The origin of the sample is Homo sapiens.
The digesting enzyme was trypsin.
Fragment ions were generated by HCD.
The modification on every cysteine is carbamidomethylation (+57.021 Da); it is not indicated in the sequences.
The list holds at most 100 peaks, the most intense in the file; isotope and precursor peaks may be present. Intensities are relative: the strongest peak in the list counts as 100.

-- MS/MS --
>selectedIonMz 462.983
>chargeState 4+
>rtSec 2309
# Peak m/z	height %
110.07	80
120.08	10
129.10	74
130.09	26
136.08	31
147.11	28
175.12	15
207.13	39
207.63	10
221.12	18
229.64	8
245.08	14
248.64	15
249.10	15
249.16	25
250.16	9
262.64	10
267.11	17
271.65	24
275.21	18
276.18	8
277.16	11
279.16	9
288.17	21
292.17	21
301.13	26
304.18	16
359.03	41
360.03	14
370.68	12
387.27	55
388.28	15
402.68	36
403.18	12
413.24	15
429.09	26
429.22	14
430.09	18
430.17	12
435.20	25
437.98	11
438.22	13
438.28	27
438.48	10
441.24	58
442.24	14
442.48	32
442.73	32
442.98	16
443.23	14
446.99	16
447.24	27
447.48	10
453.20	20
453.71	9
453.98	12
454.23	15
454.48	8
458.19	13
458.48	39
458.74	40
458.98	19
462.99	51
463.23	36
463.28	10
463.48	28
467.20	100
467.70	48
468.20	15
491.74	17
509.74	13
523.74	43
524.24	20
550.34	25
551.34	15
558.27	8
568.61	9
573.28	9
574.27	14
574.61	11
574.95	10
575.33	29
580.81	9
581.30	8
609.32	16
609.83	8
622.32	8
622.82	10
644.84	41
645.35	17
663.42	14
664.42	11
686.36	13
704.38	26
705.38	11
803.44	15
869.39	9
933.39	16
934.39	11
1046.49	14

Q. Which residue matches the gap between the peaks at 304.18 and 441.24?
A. A residue mass of 137.06, that of histidine (H), matches the observed gap of 137.06.

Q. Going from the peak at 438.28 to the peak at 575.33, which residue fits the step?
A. The interval measures 137.05 and matches histidine (H), residue mass 137.06.

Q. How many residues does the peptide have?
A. Number of residues: 14.

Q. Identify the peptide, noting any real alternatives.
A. RFHTM[Oxidation]DELVEHYKK, probability 99%

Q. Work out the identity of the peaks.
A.
110.07 → immonium H
120.08 → immonium F
129.10 → y1-H2O
130.09 → y1-NH3
136.08 → immonium Y
147.11 → y1
221.12 → b3^2
245.08 → int. DE
249.10 → int. EH-H2O
262.64 → b4-H2O^2
267.11 → int. EH
271.65 → b4^2
275.21 → y2
276.18 → a2
288.17 → y4^2
292.17 → int. YK
301.13 → int. HY
304.18 → b2
402.68 → b6^2
403.18 → b6^2 iso1
413.24 → a3
429.22 → int. HYK
430.17 → int. EHY
438.28 → y3
441.24 → b3
442.24 → b3 iso1
446.99 → precursor-CH4SO^4
447.24 → precursor-CH4SO^4 iso1
447.48 → precursor-CH4SO^4 iso2
458.19 → b7-H2O^2
458.48 → precursor-H2O^4
458.74 → precursor-H2O^4 iso1
458.98 → precursor-H2O^4 iso2
462.99 → precursor^4
467.20 → b7^2
467.70 → b7^2 iso1
468.20 → b7^2 iso2
523.74 → b8^2
524.24 → b8^2 iso1
558.27 → int. EHYK
573.28 → b9^2
575.33 → y4
580.81 → y9^2
686.36 → y5-H2O
704.38 → y5
705.38 → y5 iso1
803.44 → y6
869.39 → b7-CH4SO
933.39 → b7
934.39 → b7 iso1
1046.49 → b8

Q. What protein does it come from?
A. Cytoplasmic protein NCK2 (NCK2, O43639), residues 348 to 361.

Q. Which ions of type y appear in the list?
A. y1, y2, y3, y4, y5, y6 and y9.